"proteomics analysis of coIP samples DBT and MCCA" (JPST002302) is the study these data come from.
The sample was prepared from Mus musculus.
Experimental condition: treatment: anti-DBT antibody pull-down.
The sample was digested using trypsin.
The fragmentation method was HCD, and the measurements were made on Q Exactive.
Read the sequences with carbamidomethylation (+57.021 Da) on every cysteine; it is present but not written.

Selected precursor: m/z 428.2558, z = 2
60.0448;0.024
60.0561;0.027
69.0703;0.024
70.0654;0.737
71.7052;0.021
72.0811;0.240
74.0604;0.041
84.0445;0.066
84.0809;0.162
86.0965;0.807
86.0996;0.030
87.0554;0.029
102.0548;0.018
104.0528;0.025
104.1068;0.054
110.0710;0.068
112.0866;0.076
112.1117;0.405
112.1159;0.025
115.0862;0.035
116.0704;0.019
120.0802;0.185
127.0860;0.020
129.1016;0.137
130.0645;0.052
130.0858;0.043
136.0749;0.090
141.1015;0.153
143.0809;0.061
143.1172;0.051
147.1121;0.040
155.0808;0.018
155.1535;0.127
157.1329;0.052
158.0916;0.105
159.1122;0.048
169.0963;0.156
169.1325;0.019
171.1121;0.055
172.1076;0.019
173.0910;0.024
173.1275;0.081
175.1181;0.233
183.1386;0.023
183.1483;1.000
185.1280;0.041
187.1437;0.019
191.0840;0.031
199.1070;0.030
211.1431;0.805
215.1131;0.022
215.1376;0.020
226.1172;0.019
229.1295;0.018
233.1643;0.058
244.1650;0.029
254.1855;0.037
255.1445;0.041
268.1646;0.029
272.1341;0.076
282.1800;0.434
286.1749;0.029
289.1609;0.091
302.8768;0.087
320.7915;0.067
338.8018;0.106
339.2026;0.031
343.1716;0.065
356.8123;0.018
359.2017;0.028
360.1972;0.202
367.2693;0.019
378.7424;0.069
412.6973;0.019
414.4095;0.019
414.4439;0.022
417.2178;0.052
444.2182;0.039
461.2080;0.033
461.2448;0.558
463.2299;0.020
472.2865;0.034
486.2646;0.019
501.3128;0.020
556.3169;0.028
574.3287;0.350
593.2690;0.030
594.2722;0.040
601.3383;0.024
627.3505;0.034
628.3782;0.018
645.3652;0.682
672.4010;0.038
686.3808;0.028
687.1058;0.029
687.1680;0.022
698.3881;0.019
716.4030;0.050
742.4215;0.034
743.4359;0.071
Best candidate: [+26.0157]-LAALTAGGR
Estimated confidence: high
Other candidates: none
Monoisotopic mass: 854.4974 Da
Explained intensity: 61%
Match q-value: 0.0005
From protein: Carnitine O-palmitoyltransferase 1, muscle isoform (Cpt1b, Q924X2)
Residues: 381-389
Organism: Mus musculus
Observed mass: 854.497 Da
Residues the ladder does not order: none
Labelled peaks: imm. T (74.0604); imm. L/I (86.0965); imm. R-NH3 (112.0866); a1 (112.1117); internal-AA-CO (115.0862); internal-AA (143.0809); internal-TA-H2O (155.0808); internal-AL-CO (157.1329); y1-NH3 (158.0916); internal-TA (173.0910); y1 (175.1181); a2 (183.1483); internal-AL (185.1280); internal-LT-CO (187.1437); b2 (211.1431); y2-NH3 (215.1131); internal-LT (215.1376); a3 (254.1855); internal-ALT-H2O (268.1646); y3-NH3 (272.1341); b3 (282.1800); internal-ALT (286.1749); y3 (289.1609); y4-NH3 (343.1716); y4 (360.1972); y5-NH3 (444.2182); y5 (461.2448); y6-H2O (556.3169); y6 (574.3287); y7-H2O (627.3505); y7 (645.3652); y8-H2O (698.3881); y8 (716.4030)